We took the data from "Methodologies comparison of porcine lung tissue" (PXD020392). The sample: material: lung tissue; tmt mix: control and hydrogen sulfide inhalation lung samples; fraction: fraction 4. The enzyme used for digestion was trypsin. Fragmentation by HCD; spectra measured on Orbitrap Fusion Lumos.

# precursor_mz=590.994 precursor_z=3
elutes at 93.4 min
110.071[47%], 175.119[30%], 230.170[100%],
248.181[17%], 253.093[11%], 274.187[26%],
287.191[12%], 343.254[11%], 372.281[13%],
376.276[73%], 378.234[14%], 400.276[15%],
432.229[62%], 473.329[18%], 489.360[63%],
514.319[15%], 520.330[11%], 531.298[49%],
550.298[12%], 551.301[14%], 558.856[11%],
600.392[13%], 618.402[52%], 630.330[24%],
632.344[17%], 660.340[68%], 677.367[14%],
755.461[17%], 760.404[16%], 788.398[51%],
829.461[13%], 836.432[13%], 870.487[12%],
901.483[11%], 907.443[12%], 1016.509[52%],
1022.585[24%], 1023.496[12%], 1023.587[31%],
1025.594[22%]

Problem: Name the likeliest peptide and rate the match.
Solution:
  [TMT6plex]-SDVEQLDHEIK[TMT6plex]: 99%

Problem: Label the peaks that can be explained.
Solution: 110.071 imm(H); 230.170 tag ion; 253.093 internal-DH; 376.276 y1; 378.234 y4++; 432.229 b2; 489.360 y2; 531.298 b3; 600.392 y3-H2O; 618.402 y3; 632.344 a4; 660.340 b4; 755.461 y4; 760.404 a5; 788.398 b5; 870.487 y5; 901.483 b6; 1016.509 b7

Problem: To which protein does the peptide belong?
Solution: Microtubule-actin cross-linking factor 1 (A0A4X1VUN3), residues 4729 to 4739; the same sequence is also encoded elsewhere (other genes: 68).

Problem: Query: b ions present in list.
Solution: b2, b3, b4, b5, b6 and b7.